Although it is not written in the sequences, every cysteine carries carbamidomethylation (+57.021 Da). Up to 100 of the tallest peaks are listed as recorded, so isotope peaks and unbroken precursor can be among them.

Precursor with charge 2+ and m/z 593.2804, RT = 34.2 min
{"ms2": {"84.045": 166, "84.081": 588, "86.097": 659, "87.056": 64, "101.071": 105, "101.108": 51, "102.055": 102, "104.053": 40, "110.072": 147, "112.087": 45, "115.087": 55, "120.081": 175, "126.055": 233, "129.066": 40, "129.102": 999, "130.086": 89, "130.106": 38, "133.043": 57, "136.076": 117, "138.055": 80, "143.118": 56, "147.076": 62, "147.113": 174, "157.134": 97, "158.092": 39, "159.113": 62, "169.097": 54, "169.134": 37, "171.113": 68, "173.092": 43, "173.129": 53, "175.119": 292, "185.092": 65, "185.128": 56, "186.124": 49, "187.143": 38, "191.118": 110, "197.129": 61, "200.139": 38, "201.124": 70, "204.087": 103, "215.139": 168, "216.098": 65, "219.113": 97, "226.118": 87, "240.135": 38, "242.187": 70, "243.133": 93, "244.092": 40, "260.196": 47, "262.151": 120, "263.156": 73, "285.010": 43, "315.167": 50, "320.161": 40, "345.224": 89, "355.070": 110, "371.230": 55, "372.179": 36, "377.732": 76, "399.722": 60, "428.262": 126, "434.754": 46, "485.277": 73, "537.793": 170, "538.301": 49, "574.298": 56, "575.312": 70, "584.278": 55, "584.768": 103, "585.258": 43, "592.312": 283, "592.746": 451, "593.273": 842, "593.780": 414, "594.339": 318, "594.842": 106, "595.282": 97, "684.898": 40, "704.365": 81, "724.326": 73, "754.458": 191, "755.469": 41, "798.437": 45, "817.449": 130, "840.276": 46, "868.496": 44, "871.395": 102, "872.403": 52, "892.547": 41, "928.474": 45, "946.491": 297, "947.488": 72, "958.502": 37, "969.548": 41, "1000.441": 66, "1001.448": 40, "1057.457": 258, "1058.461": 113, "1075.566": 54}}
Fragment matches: y(1) = 175.119, y(5) = 595.282, y(6) = 724.326, y(7) = 871.395, y(8) = 1000.441, y(9) = 1057.457, b(2) = 186.124, b(3) = 315.167, y(1)-NH3 = 158.092, b(2)-NH3 = 169.097, a(1) = 101.108, prec-H2O++ = 584.278, prec-NH3++ = 584.768, imm. E-H2O = 84.045, imm. K-NH3 = 84.081, imm. E = 102.055, imm. R-NH3 = 112.087, imm. F = 120.081, y(7) 13C = 872.403, y(8) 13C = 1001.448, y(9) 13C = 1058.461
Rank 1: KGEFESGFER
Probability: 0.99
Alternative assignments: none
Mods: none; Theoretical neutral mass: 1184.5462 Da; Backbone bonds with an ion: 6 of 9; Source protein: Selenocysteine-specific translation elongation factor (GL50803_0017460, A8B9S8); Residues: 130-139

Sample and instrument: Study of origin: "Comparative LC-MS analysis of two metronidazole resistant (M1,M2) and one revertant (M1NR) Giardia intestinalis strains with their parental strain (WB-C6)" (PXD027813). Sample organism: Giardia lamblia ATCC 50803. The sample: material: trophozoite cells; medium: TYI-S-33; strain: WB-C6; genotype: parental, metronidazole sensitive. Protease used: trypsin. Peptides were fragmented with HCD and the spectra were recorded on Q Exactive Plus.